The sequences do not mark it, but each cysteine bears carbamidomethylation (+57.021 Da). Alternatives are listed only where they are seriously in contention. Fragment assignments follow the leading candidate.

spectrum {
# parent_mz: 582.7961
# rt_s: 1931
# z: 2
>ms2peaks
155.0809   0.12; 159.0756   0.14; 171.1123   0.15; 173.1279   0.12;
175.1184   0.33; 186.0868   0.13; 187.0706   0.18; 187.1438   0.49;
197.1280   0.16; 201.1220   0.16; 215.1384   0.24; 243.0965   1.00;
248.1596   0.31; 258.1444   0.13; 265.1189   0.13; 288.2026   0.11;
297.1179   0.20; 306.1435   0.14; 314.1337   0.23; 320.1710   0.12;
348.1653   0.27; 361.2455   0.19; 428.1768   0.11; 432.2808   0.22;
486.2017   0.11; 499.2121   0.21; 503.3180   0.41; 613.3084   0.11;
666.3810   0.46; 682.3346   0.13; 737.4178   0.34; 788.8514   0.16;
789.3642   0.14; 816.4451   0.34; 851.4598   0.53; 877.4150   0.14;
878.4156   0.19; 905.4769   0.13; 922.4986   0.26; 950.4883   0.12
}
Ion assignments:
248.1596 y2 +TK
361.2455 y3 +L
432.2808 y4 +A
503.3180 y5 +A
666.3810 y6 +Y
737.4178 y7 +A
851.4598 y8 +N
922.4986 y9 +A
243.0965 b2 +[Acetyl]-AE
314.1337 b3 +A
428.1768 b4 +N
499.2121 b5 +A
905.4769 y9-NH3
186.0868 int AN
187.1438 int LT-CO
197.1280 int LT-H2O
215.1384 int LT
306.1435 int AYA
Best match: [Acetyl]-AEANAYAALTK
Match confidence: firm
Mods: acetylation on the N-terminus
Chemical formula: C51H81N13O18
Mass error: -4.0 ppm
Matched intensity: 61%
Backbone bonds with an ion: 8 of 10

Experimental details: Sample: Nicotiana benthamiana. Conditions of this sample: material: leaf; treatment: AZD-8055 (TOR inhibitor); dose: 10 µM. Protein digestion was performed with trypsin. The peptide ions were fragmented by HCD; the mass spectrometer was Q Exactive.